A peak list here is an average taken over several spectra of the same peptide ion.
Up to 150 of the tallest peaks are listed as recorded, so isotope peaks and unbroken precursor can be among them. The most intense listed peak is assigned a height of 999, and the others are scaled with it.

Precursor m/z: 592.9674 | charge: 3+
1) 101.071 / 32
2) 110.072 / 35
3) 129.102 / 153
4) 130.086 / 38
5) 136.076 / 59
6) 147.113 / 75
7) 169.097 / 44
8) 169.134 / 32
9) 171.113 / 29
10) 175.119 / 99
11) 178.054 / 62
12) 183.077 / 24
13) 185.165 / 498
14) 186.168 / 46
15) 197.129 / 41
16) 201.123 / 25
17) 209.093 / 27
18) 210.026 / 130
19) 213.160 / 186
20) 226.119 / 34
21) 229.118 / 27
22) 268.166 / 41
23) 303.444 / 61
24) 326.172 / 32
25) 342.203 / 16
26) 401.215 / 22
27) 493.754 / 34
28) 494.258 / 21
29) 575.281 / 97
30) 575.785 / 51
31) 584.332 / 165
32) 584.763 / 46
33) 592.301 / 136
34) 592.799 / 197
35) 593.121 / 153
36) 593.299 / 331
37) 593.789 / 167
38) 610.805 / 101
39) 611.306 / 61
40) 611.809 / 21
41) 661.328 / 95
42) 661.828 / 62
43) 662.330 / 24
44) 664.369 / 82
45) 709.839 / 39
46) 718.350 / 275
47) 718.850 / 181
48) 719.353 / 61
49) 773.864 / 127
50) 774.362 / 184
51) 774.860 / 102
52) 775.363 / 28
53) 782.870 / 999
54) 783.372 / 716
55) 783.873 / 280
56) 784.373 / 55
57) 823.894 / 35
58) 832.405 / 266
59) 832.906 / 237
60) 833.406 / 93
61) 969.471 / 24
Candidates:
#1 IVENTAYTAERQPER (very high, 99%)
Modified residues: none; Calculated mass: 1775.8802 Da; Cleavages seen: 9 of 14; Stretches of unproven order: T8-Q12, P13-E14
Peak labels:
imm Q: 101.071
imm Y: 136.076
y1: 175.119
a2: 185.165
a2 13C: 186.168
int. VE-CO: 201.123
b2: 213.160
int. QP: 226.119
int. VE: 229.118
b3: 342.203
y3: 401.215
y8(2+): 493.754
y8(2+) 13C: 494.258
y9(2+): 575.281
y9(2+) 13C: 575.785
y10(2+): 610.805
y10(2+) 13C: 611.306
y10(2+) 13C2: 611.809
y11(2+): 661.328
y11(2+) 13C: 661.828
y11(2+) 13C2: 662.330
y12-NH3(2+): 709.839
y12(2+): 718.350
y12(2+) 13C: 718.850
y12(2+) 13C2: 719.353
y13-H2O(2+): 773.864
b7-NH3: 774.362
b7-NH3 13C: 775.363
y13(2+): 782.870
y13(2+) 13C: 783.372
y13(2+) 13C2: 783.873
y13(2+) 13C3: 784.373
y14-NH3(2+): 823.894
y14(2+): 832.405
y14(2+) 13C: 832.906
y14(2+) 13C2: 833.406
y8-NH3: 969.471

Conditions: The sample was sourced from Escherichia coli. Precursors were fragmented using HCD.